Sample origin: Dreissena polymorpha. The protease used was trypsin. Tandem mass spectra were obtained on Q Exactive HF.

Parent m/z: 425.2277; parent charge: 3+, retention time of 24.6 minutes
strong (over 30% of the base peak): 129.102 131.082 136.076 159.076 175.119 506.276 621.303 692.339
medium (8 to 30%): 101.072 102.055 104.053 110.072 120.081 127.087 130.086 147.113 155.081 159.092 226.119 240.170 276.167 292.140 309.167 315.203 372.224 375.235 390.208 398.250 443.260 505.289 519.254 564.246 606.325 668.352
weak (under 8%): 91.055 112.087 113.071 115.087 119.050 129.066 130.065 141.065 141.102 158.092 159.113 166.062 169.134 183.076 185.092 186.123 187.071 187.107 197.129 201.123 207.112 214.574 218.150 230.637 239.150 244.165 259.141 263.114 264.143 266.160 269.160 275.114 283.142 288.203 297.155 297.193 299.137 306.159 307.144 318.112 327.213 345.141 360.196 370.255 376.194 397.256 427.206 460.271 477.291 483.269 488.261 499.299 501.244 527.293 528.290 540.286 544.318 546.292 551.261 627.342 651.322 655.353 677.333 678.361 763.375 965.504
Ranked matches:
  K[Carbamyl]HPVYYAGPAK | fairly high, 85%
  anything else | very low, 15%
Cleavages seen: 8 of 10 | From protein: fumarate hydratase (DPMN_191874, A0A9D3Y1U5) | Residues: 446-456 | Taxon: Dreissena polymorpha | Observed mass: 1272.661 Da | Order taken from the database: K1-H2, P3-V4
Fragment matches:
- imm H, 110.072
- y1-H2O, 129.102
- y1-NH3, 130.086
- imm Y, 136.076
- y1, 147.113
- y2-NH3, 201.123
- y2, 218.150
- int AGP, 226.119
- b2-NH3, 292.140
- int AGPA, 297.155
- y3-H2O, 297.193
- b2, 309.167
- y3, 315.203
- y4, 372.224
- y5, 443.260
- a4, 477.291
- b4-NH3, 488.261
- b4, 505.289
- y6, 606.325
- b5-NH3, 651.322
- b5, 668.352
- y9, 965.504